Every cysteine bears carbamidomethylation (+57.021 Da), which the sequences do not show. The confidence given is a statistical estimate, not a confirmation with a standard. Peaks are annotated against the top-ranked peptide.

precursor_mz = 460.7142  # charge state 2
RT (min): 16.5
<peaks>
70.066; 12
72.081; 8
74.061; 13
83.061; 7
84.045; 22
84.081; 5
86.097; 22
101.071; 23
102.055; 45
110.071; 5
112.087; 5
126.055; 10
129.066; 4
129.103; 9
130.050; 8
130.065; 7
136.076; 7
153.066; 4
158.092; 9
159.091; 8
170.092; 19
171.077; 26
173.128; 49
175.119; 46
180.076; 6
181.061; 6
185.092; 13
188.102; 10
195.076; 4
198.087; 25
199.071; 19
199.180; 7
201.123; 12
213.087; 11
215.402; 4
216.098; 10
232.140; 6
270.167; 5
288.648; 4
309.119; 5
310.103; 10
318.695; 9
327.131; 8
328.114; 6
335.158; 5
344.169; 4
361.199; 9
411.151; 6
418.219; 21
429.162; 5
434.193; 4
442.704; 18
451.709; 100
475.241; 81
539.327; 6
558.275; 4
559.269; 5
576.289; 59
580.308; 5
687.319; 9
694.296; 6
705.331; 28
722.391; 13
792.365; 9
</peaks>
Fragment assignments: 451.709: precursor-H2O++, 475.241: y4+, 576.289: y5+, 175.119: y1+, 102.055: immonium E, 705.331: y6+, 198.087: b2-H2O+, 101.071: a1+, 84.045: immonium E-H2O, 418.219: y3+, 199.071: b2-NH3+, 74.061: immonium T, 188.102: a2+, 216.098: b2+, 687.319: y6-H2O+, 361.199: y2+, 792.365: y7+, 158.092: y1-NH3+, 327.131: b3-H2O+, 159.091: immonium W, 328.114: b3-NH3+, 112.087: immonium R-NH3, 429.162: b4-NH3+, 288.648: y5++, 558.275: y5-H2O+, 344.169: y2-NH3+
Call: QSETGGWR
Est. probability: 99%
Lower-ranked matches: none close
PTMs: none
Chemical formula: C38H57N13O14
Bonds covered: 7 of 7
Protein: Coenzyme Q-binding protein COQ10 START domain-containing protein (FRAAL6787, Q0RAY0)
Location: 139-146
Protein's organism: Frankia alni
Neutral mass: 919.414 Da

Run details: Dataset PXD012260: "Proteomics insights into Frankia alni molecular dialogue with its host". Organism(s): Frankia alni ACN14a. Proteolysis: trypsin. Data were collected on Q Exactive.